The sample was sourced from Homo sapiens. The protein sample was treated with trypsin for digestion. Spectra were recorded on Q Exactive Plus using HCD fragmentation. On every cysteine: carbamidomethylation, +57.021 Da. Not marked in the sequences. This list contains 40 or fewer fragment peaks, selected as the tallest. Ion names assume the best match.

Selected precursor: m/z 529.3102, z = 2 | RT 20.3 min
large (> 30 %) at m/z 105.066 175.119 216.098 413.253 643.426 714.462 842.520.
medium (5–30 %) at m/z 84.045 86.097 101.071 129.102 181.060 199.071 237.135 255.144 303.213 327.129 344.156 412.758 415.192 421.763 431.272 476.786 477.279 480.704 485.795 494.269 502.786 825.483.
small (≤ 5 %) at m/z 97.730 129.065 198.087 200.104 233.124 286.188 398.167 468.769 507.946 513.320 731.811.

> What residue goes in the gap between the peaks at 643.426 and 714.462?
That is a gap of 71.036, so it matches alanine (A) (residue mass 71.037).

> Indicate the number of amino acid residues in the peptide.
Peptide length = 9 residues.

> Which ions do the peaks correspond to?
84.045 (imm Q-NH3) | 86.097 (imm L/I) | 101.071 (imm Q) | 175.119 (y1) | 198.087 (b2-H2O) | 199.071 (b2-NH3) | 200.104 (int. QA) | 216.098 (b2) | 286.188 (y2-NH3) | 303.213 (y2) | 327.129 (b3-NH3) | 344.156 (b3) | 398.167 (b4-NH3) | 413.253 (y7-NH3++) | 415.192 (b4) | 421.763 (y7++) | 431.272 (y3) | 477.279 (y8-NH3++) | 485.795 (y8++) | 643.426 (y5) | 714.462 (y6) | 842.520 (y7)

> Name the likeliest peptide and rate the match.
SQQALVQKR
Confidence in the match: confident, 99%
Alternative assignments: n/a

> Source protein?
ATP synthase peripheral stalk subunit b, mitochondrial (ATP5PB, P24539), residues 155 to 163.